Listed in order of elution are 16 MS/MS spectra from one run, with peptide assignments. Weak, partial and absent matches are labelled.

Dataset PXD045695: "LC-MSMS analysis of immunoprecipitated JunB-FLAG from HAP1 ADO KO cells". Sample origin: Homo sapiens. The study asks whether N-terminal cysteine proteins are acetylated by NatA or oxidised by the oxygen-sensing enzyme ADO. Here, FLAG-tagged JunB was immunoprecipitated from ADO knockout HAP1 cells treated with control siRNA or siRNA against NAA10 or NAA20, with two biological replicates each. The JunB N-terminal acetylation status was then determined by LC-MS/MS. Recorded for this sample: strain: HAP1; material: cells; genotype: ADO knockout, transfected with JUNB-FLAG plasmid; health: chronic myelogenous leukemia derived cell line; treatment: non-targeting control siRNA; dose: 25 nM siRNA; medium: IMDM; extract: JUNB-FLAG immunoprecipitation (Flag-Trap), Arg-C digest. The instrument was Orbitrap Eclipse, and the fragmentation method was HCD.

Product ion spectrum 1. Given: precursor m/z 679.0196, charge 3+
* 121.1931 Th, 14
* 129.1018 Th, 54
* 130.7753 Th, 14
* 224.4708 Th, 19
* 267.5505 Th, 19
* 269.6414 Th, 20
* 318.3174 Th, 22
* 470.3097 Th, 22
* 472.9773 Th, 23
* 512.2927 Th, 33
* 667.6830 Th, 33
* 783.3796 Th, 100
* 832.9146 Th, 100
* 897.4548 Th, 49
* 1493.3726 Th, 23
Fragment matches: 512.29 -> y4, 783.38 -> y14^2+, 832.91 -> y15^2+, 470.31 -> b5
First choice: GGKKVSEHSGGRDLDSLHR (prob. 60%); alternatively none of these (prob. 40%)

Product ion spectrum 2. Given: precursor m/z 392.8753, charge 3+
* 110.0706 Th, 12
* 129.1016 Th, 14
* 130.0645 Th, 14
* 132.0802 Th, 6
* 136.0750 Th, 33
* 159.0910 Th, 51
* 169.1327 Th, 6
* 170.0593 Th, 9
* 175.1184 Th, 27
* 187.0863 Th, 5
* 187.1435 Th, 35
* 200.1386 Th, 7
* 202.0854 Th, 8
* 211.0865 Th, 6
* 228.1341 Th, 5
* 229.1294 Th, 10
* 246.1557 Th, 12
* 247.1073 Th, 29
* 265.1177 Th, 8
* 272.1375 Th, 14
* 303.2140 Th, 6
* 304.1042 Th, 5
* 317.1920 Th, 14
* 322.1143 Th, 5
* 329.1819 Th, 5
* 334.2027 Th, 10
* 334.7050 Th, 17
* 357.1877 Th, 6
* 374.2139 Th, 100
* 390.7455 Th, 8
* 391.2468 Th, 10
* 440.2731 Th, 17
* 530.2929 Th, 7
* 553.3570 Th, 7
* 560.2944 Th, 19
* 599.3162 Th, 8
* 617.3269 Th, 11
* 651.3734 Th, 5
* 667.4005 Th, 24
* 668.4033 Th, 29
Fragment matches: 175.12 -> y1, 246.16 -> y2, 317.19 -> y3, 374.21 -> y4, 560.29 -> y5, 530.29 -> b6, 617.33 -> b7, 229.13 -> y2-NH3, 357.19 -> y4-NH3, 272.14 -> y5-NH3^2+, 228.13 -> b5-H2O^2+, 599.32 -> b7-H2O, 159.09 -> immonium W
First choice: KTGSVGSWGAAR (prob. 99%)
Monoisotopic mass: 1175.6047 Da | Bonds covered: 6 of 11 | Protein match: Trinucleotide repeat-containing gene 6B protein (TNRC6B, Q9UPQ9)

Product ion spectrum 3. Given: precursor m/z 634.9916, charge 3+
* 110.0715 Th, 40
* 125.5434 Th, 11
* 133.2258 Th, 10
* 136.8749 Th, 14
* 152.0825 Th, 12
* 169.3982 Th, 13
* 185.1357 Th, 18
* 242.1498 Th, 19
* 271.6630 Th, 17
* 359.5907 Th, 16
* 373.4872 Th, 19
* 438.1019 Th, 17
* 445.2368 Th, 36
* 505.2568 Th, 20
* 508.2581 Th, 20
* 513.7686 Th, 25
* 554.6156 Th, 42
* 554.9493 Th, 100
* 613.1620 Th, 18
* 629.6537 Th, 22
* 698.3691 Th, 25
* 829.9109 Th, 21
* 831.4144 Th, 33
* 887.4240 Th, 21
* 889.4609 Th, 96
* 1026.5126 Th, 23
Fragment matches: 505.26 -> y4, 889.46 -> y8, 445.24 -> y8^2+, 1026.51 -> y9, 513.77 -> y9^2+, 698.37 -> y13^2+, 831.41 -> y15^2+, 554.62 -> y15^3+, 242.15 -> b2, 508.26 -> b4, 110.07 -> immonium H
First choice: LQHEAAVQHPSSIIGC(+57.02)R (prob. 90%)
Monoisotopic mass: 1901.9530 Da | Bonds covered: 5 of 16 | Protein match: Queuosine-tRNA galactosyltransferase (B3GNTL1, Q67FW5)

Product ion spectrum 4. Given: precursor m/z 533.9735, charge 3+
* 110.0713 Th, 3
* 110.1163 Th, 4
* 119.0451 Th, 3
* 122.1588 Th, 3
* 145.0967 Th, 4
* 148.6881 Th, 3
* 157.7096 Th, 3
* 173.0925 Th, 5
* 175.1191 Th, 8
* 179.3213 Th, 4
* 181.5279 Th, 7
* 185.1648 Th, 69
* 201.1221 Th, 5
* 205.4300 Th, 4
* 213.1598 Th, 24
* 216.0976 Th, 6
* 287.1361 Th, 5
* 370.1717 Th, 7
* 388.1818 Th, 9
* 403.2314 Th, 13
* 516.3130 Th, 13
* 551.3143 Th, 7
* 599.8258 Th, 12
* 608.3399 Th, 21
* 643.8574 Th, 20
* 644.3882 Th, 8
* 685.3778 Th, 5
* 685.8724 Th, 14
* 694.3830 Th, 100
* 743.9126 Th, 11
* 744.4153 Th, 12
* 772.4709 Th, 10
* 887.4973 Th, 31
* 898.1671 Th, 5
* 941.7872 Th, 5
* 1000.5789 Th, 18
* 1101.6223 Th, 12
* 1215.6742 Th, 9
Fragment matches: 175.12 -> y1, 403.23 -> y3, 516.31 -> y4, 772.47 -> y6, 887.50 -> y7, 1000.58 -> y8, 1101.62 -> y9, 551.31 -> y9^2+, 1215.67 -> y10, 608.34 -> y10^2+, 643.86 -> y11^2+, 694.38 -> y12^2+, 743.91 -> y13^2+, 213.16 -> b2, 287.14 -> y2-NH3, 599.83 -> y10-NH3^2+, 685.38 -> y12-H2O^2+, 685.87 -> y12-NH3^2+, 185.16 -> a2, 145.10 -> TA-CO internal, 173.09 -> TA internal, 201.12 -> VT internal, 216.10 -> NT internal, 388.18 -> TANT internal, 744.42 -> y13^2+ isotope
First choice: LVTANTIDQKIVER (prob. 99%)
Monoisotopic mass: 1598.8992 Da | Bonds covered: 11 of 13 | Protein match: Lymphoid-specific helicase (HELLS, Q9NRZ9)

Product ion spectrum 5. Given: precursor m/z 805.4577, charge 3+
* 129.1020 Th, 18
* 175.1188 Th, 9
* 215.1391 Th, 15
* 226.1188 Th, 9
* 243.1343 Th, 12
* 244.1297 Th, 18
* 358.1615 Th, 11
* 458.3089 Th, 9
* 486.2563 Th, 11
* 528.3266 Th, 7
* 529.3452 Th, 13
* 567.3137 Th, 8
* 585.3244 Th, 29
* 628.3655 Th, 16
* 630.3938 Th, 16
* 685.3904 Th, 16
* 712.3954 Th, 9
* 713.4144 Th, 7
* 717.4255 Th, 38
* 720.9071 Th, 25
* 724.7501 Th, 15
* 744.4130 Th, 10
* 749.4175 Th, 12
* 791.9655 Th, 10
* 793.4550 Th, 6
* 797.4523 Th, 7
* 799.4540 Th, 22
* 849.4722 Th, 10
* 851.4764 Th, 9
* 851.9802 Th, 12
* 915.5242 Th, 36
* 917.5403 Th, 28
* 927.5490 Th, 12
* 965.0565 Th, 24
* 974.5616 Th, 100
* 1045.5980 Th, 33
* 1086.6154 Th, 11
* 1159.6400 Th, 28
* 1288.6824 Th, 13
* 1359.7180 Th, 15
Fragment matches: 175.12 -> y1, 458.31 -> y4, 529.35 -> y5, 630.39 -> y6, 717.43 -> y7, 917.54 -> y9, 974.56 -> y10, 1045.60 -> y11, 1159.64 -> y12, 1288.68 -> y13, 1359.72 -> y14, 744.41 -> y15^2+, 851.48 -> y17^2+, 915.52 -> y18^2+, 965.06 -> y19^2+, 1086.62 -> y21^2+, 724.75 -> y21^3+, 243.13 -> b2, 358.16 -> b3, 486.26 -> b4, 585.32 -> b5, 713.41 -> b6, 927.55 -> b8, 528.33 -> b9^2+, 628.37 -> b11^2+, 685.39 -> b12^2+, 720.91 -> b13^2+, 749.42 -> b14^2+, 849.47 -> b16^2+, 567.31 -> b5-H2O, 712.40 -> b13-NH3^2+, 215.14 -> a2, 799.45 -> precursor-H2O^3+, 244.13 -> DK internal, 851.98 -> y17^2+ isotope
First choice: LEDKVKTLKAENAGLSSTAGLLR (prob. 99%)
Monoisotopic mass: 2413.3540 Da | Bonds covered: 17 of 22 | Protein match: Transcription factor JunB (JUNB, P17275)

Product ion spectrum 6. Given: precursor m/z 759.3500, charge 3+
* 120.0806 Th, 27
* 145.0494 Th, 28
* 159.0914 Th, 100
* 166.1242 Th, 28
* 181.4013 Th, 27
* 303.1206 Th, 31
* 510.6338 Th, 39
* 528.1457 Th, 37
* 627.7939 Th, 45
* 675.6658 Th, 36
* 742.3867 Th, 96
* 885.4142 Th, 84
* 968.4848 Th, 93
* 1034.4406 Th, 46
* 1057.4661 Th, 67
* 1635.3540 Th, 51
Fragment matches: 742.39 -> y8, 968.48 -> y10, 120.08 -> immonium F
First choice: SAMDSPVPASM(+15.99)FAPEPSSPGAAR (prob. 30%); alternatively SAM(+15.99)DSPVPASMFAPEPSSPGAAR (prob. 30%); alternatively none of these (prob. 40%)

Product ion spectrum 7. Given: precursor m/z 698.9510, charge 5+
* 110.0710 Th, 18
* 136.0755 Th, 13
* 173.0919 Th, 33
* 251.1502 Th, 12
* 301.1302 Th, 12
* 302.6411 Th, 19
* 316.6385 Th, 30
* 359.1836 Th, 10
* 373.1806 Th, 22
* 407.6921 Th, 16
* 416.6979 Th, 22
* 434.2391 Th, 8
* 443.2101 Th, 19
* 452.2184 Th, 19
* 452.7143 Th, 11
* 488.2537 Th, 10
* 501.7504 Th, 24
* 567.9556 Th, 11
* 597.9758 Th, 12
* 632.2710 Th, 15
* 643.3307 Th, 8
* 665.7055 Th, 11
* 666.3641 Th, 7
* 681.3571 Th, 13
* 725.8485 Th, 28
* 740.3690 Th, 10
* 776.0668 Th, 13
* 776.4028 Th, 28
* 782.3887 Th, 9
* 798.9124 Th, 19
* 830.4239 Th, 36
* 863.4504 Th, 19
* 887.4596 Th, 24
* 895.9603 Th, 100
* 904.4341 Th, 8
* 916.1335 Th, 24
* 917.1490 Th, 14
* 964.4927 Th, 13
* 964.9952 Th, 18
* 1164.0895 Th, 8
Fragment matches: 434.24 -> y4, 740.37 -> y13^2+, 895.96 -> y16^2+, 964.49 -> y17^2+, 643.33 -> y17^3+, 776.07 -> y21^3+, 830.42 -> y22^3+, 863.45 -> y23^3+, 916.13 -> y25^3+, 301.13 -> b2, 632.27 -> b5, 316.64 -> b5^2+, 373.18 -> b6^2+, 416.70 -> b7^2+, 452.22 -> b8^2+, 501.75 -> b9^2+, 725.85 -> b13^2+, 782.39 -> b14^2+, 887.46 -> y16-NH3^2+, 407.69 -> b7-H2O^2+, 443.21 -> b8-H2O^2+, 173.09 -> TA internal, 251.15 -> HL internal, 110.07 -> immonium H, 136.08 -> immonium Y, 776.40 -> y21^3+ isotope, 965.00 -> y17^2+ isotope
First choice: HYHGHLSAVYGLDLHPTIDVLVTC(+57.02)SRDSTAR (prob. 90%)
Monoisotopic mass: 3489.7212 Da | Bonds covered: 12 of 30 | Protein match: Pleiotropic regulator 1 (PLRG1, O43660)

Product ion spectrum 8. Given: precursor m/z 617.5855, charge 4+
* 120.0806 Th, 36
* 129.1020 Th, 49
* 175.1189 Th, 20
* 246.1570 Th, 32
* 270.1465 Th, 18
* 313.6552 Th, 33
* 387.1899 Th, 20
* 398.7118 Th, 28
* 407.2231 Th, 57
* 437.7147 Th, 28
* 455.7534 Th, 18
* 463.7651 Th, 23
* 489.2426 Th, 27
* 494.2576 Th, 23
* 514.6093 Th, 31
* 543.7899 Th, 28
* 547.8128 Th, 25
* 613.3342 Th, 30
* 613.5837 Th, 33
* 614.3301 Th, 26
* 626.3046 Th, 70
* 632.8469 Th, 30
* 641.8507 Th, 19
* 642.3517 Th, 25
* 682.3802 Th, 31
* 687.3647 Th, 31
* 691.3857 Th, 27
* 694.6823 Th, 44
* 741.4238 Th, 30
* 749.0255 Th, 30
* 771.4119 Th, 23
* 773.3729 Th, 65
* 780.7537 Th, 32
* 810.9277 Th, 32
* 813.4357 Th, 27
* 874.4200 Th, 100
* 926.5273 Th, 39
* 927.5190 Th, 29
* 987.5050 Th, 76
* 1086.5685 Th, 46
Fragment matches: 175.12 -> y1, 246.16 -> y2, 489.24 -> y4, 626.30 -> y5, 313.66 -> y5^2+, 773.37 -> y6, 387.19 -> y6^2+, 874.42 -> y7, 437.71 -> y7^2+, 987.51 -> y8, 494.26 -> y8^2+, 1086.57 -> y9, 543.79 -> y9^2+, 687.36 -> y12^2+, 771.41 -> y14^2+, 514.61 -> y14^3+, 813.44 -> b6, 407.22 -> b6^2+, 926.53 -> b7, 463.77 -> b7^2+, 547.81 -> b9^2+, 641.85 -> b11^2+, 691.39 -> b12^2+, 120.08 -> b2-H2O^2+, 398.71 -> b6-NH3^2+, 632.85 -> b11-H2O^2+, 682.38 -> b12-H2O^2+, 613.33 -> precursor-NH3^4+, 270.15 -> PAT internal, 613.58 -> precursor-NH3^4+ isotope, 642.35 -> b11^2+ isotope
First choice: KQWRVDLPATSVVITFHNEAR (prob. 99%)
Monoisotopic mass: 2466.3132 Da | Bonds covered: 12 of 20 | Protein match: Polypeptide N-acetylgalactosaminyltransferase 2 (GALNT2, Q10471)

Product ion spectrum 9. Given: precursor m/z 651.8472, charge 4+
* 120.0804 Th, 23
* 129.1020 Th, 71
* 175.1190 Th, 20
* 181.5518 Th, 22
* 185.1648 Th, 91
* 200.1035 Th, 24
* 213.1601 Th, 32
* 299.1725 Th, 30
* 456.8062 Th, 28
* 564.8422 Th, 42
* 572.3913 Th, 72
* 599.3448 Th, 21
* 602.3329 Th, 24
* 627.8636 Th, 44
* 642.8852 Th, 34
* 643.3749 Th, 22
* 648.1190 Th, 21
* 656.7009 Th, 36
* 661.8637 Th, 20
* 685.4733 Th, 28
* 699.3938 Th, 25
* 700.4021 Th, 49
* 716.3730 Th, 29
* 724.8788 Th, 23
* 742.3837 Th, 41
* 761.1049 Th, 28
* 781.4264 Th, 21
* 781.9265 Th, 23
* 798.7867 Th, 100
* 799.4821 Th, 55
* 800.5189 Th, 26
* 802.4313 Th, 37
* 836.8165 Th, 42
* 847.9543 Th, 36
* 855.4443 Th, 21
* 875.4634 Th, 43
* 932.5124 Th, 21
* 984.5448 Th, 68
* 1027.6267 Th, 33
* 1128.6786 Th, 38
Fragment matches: 175.12 -> y1, 932.51 -> y9, 724.88 -> y13^2+, 781.43 -> y14^2+, 875.46 -> y16^2+, 802.43 -> y22^3+, 200.10 -> b2, 742.38 -> b7, 855.44 -> b8, 716.37 -> y13-NH3^2+, 781.93 -> y14^2+ isotope
First choice: AQKLADDLSTLQEKMAATSKEVAR (prob. 90%)
Monoisotopic mass: 2603.3589 Da | Bonds covered: 7 of 23 | Protein match: Nuclear mitotic apparatus protein 1 (NUMA1, Q14980)

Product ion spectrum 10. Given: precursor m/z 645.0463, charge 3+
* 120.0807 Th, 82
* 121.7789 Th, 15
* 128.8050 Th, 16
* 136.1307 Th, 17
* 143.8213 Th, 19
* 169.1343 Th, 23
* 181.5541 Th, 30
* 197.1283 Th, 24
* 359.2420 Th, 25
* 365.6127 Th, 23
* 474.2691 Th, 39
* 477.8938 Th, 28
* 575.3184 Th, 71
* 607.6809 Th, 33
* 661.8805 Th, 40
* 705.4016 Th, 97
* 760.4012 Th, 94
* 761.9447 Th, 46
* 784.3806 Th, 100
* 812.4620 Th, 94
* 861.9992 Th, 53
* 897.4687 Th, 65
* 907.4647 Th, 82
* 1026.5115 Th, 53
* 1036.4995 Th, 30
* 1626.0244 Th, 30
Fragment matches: 359.24 -> y3, 661.88 -> y13^2+, 705.40 -> y14^2+, 761.94 -> y15^2+, 812.46 -> y16^2+, 862.00 -> y17^2+
First choice: LPVTLSSAGPVAPRDLIAR (prob. 90%)
Monoisotopic mass: 1932.1156 Da | Bonds covered: 6 of 18 | Protein match: Paladin (PALD1, Q9ULE6)
Looks chimeric with: IQHGSGFGIEFNATDALR, charge 3, m/z 644.99; its peaks: 474.27 -> y4, 575.32 -> y5, 760.40 -> y7, 784.38 -> b8, 907.46 -> y8, 1026.51 -> b10

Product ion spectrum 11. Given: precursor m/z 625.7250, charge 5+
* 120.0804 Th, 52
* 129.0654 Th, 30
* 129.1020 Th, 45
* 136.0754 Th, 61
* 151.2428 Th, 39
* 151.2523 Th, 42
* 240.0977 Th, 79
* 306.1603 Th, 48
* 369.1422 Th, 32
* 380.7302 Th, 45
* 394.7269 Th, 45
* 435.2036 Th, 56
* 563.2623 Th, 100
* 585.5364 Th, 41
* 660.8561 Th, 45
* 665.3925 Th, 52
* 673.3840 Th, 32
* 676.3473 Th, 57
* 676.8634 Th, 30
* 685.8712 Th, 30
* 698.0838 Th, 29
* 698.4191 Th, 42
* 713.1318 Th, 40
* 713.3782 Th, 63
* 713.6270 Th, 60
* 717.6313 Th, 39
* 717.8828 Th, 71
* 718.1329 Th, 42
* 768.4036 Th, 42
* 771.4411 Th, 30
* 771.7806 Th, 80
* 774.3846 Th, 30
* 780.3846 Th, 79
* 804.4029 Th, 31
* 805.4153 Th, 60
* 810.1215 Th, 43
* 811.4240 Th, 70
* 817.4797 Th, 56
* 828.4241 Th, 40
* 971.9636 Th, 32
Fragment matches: 306.16 -> y2, 435.20 -> y3, 563.26 -> y4, 676.35 -> y5, 804.40 -> y6, 240.10 -> b2-H2O, 369.14 -> b3-H2O
First choice: EQEVNILKKTLEEEAKTHEAQIQEMR (prob. 60%); alternatively none of these (prob. 40%)

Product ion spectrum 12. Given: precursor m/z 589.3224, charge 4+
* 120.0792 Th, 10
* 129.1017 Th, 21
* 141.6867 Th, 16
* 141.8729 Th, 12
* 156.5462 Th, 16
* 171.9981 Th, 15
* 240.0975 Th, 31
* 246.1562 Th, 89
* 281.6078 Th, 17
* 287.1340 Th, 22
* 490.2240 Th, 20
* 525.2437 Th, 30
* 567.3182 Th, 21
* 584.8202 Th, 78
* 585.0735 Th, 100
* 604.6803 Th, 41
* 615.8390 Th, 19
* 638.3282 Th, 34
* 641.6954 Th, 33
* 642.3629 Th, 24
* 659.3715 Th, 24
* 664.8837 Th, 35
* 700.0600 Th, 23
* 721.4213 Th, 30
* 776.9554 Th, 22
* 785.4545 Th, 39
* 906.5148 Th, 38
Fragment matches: 246.16 -> y2, 490.22 -> y4, 664.88 -> y11^2+, 721.42 -> y12^2+, 785.45 -> y13^2+, 906.51 -> y15^2+, 604.68 -> y15^3+, 700.06 -> y18^3+, 240.10 -> b2-NH3, 525.24 -> b5-H2O, 638.33 -> b6-H2O, 584.82 -> precursor-H2O^4+, 585.07 -> precursor-NH3^4+, 287.13 -> QSA internal
First choice: QQSAQLEQLVKELQLKEDAR (prob. 90%)
Monoisotopic mass: 2353.2601 Da | Bonds covered: 7 of 19 | Protein match: FYVE and coiled-coil domain-containing protein 1 (FYCO1, Q9BQS8)

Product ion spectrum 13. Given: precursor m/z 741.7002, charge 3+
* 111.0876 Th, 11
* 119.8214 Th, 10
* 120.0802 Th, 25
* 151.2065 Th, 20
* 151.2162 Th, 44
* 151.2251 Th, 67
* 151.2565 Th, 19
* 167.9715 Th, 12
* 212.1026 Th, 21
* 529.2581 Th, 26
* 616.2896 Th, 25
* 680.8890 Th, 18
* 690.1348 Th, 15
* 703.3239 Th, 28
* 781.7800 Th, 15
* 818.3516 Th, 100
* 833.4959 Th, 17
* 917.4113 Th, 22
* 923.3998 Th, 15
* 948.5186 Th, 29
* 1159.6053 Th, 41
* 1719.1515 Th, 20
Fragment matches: 529.26 -> y4, 616.29 -> y5, 703.32 -> y6, 818.35 -> y7, 917.41 -> y8, 833.50 -> b7, 948.52 -> b8, 1159.61 -> b10, 212.10 -> PN internal, 120.08 -> immonium F
First choice: IELLHNIDPNFVDSSPC(+57.02)PR (prob. 90%)
Monoisotopic mass: 2222.0790 Da | Bonds covered: 8 of 18 | Protein match: Arylsulfatase B (ARSB, P15848)

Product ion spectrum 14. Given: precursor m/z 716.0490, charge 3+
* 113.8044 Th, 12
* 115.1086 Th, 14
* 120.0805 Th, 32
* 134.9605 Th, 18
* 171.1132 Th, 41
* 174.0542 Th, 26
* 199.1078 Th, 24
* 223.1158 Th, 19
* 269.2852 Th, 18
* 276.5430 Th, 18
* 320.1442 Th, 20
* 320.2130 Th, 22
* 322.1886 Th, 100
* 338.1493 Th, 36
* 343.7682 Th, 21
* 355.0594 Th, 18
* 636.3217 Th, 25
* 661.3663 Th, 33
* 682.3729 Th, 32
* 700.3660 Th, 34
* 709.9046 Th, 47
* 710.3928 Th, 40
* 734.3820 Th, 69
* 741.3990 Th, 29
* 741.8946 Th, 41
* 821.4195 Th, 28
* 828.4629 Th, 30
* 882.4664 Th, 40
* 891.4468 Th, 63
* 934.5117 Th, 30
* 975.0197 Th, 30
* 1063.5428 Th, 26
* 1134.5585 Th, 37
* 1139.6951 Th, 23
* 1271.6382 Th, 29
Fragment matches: 700.37 -> y6, 828.46 -> y7, 661.37 -> y11^2+, 709.90 -> y12^2+, 882.47 -> y15^2+, 682.37 -> y18^3+, 199.11 -> b2, 171.11 -> a2, 120.08 -> immonium F
First choice: TPPSFPTPPPWLKPGELER (prob. 90%)
Monoisotopic mass: 2145.1259 Da | Bonds covered: 7 of 18 | Protein match: Autism susceptibility gene 2 protein (AUTS2, Q8WXX7)

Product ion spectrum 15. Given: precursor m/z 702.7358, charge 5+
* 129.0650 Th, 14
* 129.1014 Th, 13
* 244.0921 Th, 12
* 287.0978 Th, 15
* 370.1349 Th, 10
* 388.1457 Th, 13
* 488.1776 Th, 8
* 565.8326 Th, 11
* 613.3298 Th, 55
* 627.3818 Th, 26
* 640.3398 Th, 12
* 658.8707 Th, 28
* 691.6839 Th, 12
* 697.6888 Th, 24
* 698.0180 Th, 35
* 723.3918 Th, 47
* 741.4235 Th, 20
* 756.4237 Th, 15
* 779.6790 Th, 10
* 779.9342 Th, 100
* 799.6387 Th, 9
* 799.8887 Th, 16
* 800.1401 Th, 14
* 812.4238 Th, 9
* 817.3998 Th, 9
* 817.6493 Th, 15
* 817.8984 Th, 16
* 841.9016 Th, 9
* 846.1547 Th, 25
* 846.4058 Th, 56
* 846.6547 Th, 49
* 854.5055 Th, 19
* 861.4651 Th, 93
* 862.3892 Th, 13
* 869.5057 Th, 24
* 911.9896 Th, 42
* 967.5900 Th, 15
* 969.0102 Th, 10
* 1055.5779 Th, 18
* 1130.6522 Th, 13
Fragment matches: 627.38 -> y5, 756.42 -> y6, 869.51 -> y7, 1055.58 -> y8, 779.68 -> y18^3+, 862.39 -> y20^3+, 129.07 -> b2, 244.09 -> b3, 812.42 -> b9
First choice: GADAAQAKVLTFLDSHC(+57.02)EC(+57.02)NEHWLEPLLER (prob. 90%)
Monoisotopic mass: 3508.6504 Da | Bonds covered: 9 of 29 | Protein match: Polypeptide N-acetylgalactosaminyltransferase 2 (GALNT2, Q10471)

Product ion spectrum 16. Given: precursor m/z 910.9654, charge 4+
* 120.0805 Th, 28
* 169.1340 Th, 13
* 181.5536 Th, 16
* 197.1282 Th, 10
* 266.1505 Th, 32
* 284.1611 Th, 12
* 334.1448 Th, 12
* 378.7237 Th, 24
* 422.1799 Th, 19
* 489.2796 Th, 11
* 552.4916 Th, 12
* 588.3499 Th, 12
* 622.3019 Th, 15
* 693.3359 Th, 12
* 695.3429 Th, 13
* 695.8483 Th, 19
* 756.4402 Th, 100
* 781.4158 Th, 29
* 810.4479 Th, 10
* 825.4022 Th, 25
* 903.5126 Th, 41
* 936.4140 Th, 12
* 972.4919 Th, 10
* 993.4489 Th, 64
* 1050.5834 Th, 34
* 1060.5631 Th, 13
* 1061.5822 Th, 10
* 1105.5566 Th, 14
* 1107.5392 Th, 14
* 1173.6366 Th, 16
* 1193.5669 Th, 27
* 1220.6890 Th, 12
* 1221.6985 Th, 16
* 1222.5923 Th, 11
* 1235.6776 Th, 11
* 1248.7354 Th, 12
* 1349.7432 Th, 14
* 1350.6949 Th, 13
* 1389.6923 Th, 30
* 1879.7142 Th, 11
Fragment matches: 489.28 -> y4, 588.35 -> y5, 756.44 -> y7, 378.72 -> y7^2+, 903.51 -> y8, 1050.58 -> y9, 1220.69 -> y11, 1349.74 -> y12, 1350.69 -> b11, 334.14 -> AFD internal, 120.08 -> immonium F, 1221.70 -> y11 isotope
First choice: KNLTFFINDEQQGPIAFDNVEGLFFPAVSLNR (prob. 90%)
Monoisotopic mass: 3639.8362 Da | Bonds covered: 8 of 31 | Protein match: E3 ubiquitin-protein ligase TRIM9 (TRIM9, Q9C026)